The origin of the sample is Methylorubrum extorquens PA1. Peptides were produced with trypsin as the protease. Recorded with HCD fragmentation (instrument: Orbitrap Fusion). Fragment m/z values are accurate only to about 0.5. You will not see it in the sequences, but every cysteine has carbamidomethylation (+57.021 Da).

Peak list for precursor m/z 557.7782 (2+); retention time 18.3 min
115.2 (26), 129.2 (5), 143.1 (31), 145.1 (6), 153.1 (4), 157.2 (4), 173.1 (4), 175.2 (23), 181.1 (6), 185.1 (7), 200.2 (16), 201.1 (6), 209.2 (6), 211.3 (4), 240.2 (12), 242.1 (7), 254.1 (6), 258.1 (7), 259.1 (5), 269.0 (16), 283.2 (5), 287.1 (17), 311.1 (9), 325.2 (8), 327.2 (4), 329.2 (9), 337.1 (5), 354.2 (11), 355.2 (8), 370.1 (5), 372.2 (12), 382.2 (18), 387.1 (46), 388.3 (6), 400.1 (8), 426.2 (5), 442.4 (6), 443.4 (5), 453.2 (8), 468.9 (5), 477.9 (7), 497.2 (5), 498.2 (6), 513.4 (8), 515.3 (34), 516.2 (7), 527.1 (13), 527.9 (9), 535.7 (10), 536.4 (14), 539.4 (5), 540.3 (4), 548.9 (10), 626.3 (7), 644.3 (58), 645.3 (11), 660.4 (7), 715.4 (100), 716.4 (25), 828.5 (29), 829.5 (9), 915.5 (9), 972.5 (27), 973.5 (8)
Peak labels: 175.2 -> y1; 387.1 -> y3; 515.3 -> y4; 644.3 -> y5; 715.4 -> y6; 828.5 -> y7; 915.5 -> y8; 972.5 -> y9; 143.1 -> b2; 200.2 -> b3; 287.1 -> b4; 400.1 -> b5; 157.2 -> y1-H2O; 497.2 -> y4-H2O; 498.2 -> y4-NH3; 626.3 -> y5-H2O; 269.0 -> b4-H2O; 382.2 -> b5-H2O; 453.2 -> b6-H2O; 115.2 -> a2; 548.9 -> precursor-H2O^2; 388.3 -> y3 isotope; 516.2 -> y4 isotope; 645.3 -> y5 isotope; 716.4 -> y6 isotope; 829.5 -> y7 isotope; 973.5 -> y9 isotope
Top hit: AAGSLAEQPDR - firm, 99%
Mods: none
Formula: C45H75N15O18
Monoisotopic mass: 1113.5415 Da
Precursor error: +0.4 ppm
Intensity explained: 69%
Observed mass: 1113.542 Da
Residues whose order the peaks leave open: P9-D10